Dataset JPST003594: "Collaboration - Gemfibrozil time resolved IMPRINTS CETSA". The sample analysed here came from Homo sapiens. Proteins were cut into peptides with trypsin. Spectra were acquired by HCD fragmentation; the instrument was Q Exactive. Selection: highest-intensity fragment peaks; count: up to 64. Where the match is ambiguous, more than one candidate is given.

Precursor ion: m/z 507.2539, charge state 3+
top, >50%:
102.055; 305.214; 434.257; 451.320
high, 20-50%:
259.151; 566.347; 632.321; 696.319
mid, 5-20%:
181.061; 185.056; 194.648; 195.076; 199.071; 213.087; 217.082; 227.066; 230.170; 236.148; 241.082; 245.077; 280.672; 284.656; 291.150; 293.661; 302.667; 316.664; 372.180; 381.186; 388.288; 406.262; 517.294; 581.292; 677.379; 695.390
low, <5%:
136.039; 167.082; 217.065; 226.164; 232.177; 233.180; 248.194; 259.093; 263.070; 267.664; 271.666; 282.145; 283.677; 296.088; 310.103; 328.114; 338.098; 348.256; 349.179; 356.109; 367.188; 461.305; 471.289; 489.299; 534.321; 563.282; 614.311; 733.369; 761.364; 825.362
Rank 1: (+304.21)-EM(+15.99)DEEDK(+304.21) (prob. 99%)
Modified residues: a TMTpro tag on the N-terminus, oxidation on M2 and a TMTpro tag on K7
Elemental formula: C50[13C]14H104N10[15N]4O25S
Calculated mass: 1518.7369 Da
Precursor mass error: +2.0 ppm
Share of listed intensity explained: 60%
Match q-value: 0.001
Precursor neutral mass: 1518.740 Da
Order not shown by the fragments: none
Matched peaks: imm(E) at 102.055; y1^2+ at 226.164; y2^2+ at 283.677; whole tag at 305.214; a1 at 406.262; b1 at 434.257; y1 at 451.320; b2-CH4SO at 517.294; b2-H2O at 563.282; y2 at 566.347; b2 at 581.292; b3-CH4SO at 632.321; y3-H2O at 677.379; y3 at 695.390; b3 at 696.319; b4-CH4SO at 761.364; b4 at 825.362